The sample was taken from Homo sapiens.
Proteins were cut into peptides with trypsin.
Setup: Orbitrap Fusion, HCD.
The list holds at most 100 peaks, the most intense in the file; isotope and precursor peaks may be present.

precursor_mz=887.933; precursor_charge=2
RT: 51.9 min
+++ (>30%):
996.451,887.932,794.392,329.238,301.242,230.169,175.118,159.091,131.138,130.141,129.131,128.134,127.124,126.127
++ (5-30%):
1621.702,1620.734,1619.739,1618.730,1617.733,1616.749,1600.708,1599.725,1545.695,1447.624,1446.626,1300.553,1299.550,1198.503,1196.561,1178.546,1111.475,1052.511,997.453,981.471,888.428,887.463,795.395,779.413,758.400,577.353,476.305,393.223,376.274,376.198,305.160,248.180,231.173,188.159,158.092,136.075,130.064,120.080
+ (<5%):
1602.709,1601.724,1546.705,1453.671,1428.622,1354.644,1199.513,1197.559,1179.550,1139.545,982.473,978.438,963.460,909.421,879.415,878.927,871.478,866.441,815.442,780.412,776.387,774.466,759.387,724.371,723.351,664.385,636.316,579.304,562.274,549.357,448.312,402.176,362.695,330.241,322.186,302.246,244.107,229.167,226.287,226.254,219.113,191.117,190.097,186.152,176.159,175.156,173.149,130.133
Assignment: (+229.16)-VFTSDSDASGWAFR (very strong)
Elemental formula: C77[13C]4H116N19[15N]O25
Calculated mass: 1773.8525 Da
Intensity explained: 83%
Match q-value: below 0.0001
Protein match: Zinc finger CCCH domain-containing protein 7B (ZC3H7B, Q9UGR2)
Position in protein: 870-883
Protein's organism: Homo sapiens
Neutral mass: 1773.851 Da
Residues the ladder does not order: none
Annotated peaks:
| m/z | ion |
|---|---|
| 120.080 | F immonium |
| 126.127 | reporter ion |
| 127.124 | reporter ion |
| 128.134 | reporter ion |
| 129.131 | reporter ion |
| 130.133 | reporter ion |
| 130.141 | reporter ion |
| 131.138 | reporter ion |
| 158.092 | y1-NH3 |
| 159.091 | W immonium |
| 175.118 | y1 |
| 191.117 | int(AF-CO) |
| 219.113 | int(AF) |
| 230.169 | cleaved tag |
| 231.173 | cleaved tag isotope |
| 244.107 | int(GW) |
| 301.242 | a1 |
| 302.246 | a1 isotope |
| 305.160 | y2-NH3 |
| 322.186 | y2 |
| 329.238 | b1 |
| 330.241 | b1 isotope |
| 376.198 | y3-NH3 |
| 393.223 | y3 |
| 402.176 | int(ASGW) |
| 448.312 | a2 |
| 476.305 | b2 |
| 549.357 | a3 |
| 562.274 | y4-NH3 |
| 577.353 | b3 |
| 579.304 | y4 |
| 636.316 | y5 |
| 664.385 | b4 |
| 723.351 | y6 |
| 776.387 | y7-H2O |
| 779.413 | b5 |
| 780.412 | b5 isotope |
| 794.392 | y7 |
| 795.395 | y7 isotope |
| 866.441 | b6 |
| 878.927 | parent-H2O++ |
| 879.415 | parent-NH3++ |
| 887.932 | parent++ |
| 888.428 | parent++ isotope |
| 909.421 | y8 |
| 963.460 | b7-H2O |
| 978.438 | y9-H2O |
| 981.471 | b7 |
| 982.473 | b7 isotope |
| 996.451 | y9 |
| 997.453 | y9 isotope |
| 1052.511 | b8 |
| 1111.475 | y10 |
| 1139.545 | b9 |
| 1178.546 | b10-H2O |
| 1179.550 | b10-H2O isotope |
| 1196.561 | b10 |
| 1197.559 | b10 isotope |
| 1198.503 | y11 |
| 1199.513 | y11 isotope |
| 1299.550 | y12 |
| 1300.553 | y12 isotope |
| 1428.622 | y13-H2O |
| 1446.626 | y13 |
| 1447.624 | y13 isotope |
| 1453.671 | b12 |